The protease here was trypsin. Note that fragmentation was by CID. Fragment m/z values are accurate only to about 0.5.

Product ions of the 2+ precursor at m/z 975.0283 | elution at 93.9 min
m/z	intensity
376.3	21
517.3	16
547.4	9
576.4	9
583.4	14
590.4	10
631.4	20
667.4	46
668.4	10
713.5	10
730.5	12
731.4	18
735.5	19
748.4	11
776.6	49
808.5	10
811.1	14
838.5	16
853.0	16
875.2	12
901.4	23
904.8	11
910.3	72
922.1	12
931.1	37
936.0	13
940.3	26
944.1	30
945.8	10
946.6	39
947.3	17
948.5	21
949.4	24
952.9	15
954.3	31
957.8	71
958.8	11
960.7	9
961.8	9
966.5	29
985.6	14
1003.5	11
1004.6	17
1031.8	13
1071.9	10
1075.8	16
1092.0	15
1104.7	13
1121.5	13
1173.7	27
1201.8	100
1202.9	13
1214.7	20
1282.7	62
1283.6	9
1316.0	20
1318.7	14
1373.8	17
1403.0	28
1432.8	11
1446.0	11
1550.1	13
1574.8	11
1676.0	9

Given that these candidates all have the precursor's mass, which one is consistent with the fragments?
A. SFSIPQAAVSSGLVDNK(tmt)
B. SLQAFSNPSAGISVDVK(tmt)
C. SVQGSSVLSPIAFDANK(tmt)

B, SLQAFSNPSAGISVDVK(tmt).

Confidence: 0.99
What each peak is:
376.3  y1
547.4  b5
590.4  y3
730.5  b7-H2O
731.4  b7-NH3
748.4  b7
776.6  y5
811.1  y14++
875.2  y15++
946.6  y7
985.6  b10-H2O
1003.5  b10
1104.7  y9
1173.7  b12
1201.8  y10
1202.9  y10 isotope
1316.0  y11
1403.0  y12
1550.1  y13